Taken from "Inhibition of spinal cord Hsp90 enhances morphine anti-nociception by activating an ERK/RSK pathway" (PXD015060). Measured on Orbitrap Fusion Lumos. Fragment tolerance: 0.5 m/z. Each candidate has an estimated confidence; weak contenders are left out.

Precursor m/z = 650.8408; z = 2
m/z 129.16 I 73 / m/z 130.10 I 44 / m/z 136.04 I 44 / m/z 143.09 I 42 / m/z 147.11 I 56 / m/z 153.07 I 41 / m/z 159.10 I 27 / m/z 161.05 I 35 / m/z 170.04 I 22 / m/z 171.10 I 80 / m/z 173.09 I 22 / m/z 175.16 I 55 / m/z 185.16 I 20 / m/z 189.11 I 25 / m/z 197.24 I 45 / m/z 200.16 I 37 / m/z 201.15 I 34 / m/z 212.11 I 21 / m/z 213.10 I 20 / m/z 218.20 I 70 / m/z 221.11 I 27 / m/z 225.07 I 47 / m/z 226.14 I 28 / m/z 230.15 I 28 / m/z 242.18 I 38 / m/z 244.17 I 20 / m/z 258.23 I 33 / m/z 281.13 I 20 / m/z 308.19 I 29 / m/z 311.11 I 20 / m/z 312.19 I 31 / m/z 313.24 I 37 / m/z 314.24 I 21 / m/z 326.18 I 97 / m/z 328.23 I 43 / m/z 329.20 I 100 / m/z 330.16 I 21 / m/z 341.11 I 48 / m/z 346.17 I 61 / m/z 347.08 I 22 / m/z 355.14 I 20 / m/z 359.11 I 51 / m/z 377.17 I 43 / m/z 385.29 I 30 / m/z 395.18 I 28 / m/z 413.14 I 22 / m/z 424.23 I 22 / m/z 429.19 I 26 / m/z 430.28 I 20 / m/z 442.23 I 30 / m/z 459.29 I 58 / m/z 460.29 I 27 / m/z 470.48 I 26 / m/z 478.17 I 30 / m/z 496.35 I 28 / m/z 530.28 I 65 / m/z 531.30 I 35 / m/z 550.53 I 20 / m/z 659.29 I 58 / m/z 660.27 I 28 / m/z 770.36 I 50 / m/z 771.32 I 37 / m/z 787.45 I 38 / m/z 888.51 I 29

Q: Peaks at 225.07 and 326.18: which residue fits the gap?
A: A difference of 101.11 is observed; it matches threonine (T), residue mass 101.05.

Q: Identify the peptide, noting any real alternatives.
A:
  [Ammonia-loss]-QLTSTQEALQAK: 0.99

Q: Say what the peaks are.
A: 147.11 (y1), 197.24 (a2), 200.16 (y2-H2O), 218.20 (y2), 225.07 (b2), 308.19 (b3-H2O), 326.18 (b3), 328.23 (y3-H2O), 346.17 (y3), 395.18 (b4-H2O), 413.14 (b4), 459.29 (y4), 530.28 (y5), 659.29 (y6), 660.27 (y6 M+1), 787.45 (y7), 888.51 (y8)